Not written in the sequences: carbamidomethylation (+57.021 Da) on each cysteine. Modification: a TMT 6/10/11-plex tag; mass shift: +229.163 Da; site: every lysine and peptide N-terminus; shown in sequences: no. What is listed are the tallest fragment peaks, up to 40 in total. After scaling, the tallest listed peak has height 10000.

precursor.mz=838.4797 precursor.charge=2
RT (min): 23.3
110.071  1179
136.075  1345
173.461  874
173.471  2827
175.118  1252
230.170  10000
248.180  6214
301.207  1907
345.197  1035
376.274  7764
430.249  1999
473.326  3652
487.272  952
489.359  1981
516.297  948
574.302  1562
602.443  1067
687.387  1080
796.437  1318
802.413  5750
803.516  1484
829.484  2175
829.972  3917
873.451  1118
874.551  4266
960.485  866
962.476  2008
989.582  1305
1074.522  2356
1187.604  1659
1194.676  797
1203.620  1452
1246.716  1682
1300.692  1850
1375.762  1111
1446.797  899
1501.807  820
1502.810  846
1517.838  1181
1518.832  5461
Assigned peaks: 230.17 = tag ion; 301.21 = b1; 376.27 = y1; 430.25 = b2; 487.27 = b3; 489.36 = y2; 574.30 = b4; 602.44 = y3; 687.39 = b5; 802.41 = b6; 803.52 = y5; 829.48 = p-H2O 2+; 829.97 = p-NH3 2+; 873.45 = b7; 874.55 = y6; 960.49 = b8; 989.58 = y7; 1074.52 = b9; 1187.60 = b10; 1246.72 = y10; 1300.69 = b11; 1375.76 = y11
Candidate peptides:
1. AEGSIDASNLLK - 0.99
Modifications: only the fixed ones | Cleavages seen: 11 of 11 | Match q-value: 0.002 | Protein: Putative heat shock protein (CTHT_0058070, G0SCQ6) | Location: 211-222 | Observed mass: 1674.945 Da

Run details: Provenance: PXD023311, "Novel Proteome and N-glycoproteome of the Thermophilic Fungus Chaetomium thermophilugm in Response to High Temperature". Sampled organism(s): Thermochaetoides thermophila. Recorded for this sample: strain: CGMCC 3.17990; material: mycelium; medium: CCM medium; time: 3 days growth; temperature: 30, 50 and 55 °C mixed in one TMT set; fraction: 18. Proteolytic enzyme: trypsin. Setup: Q Exactive Plus, HCD.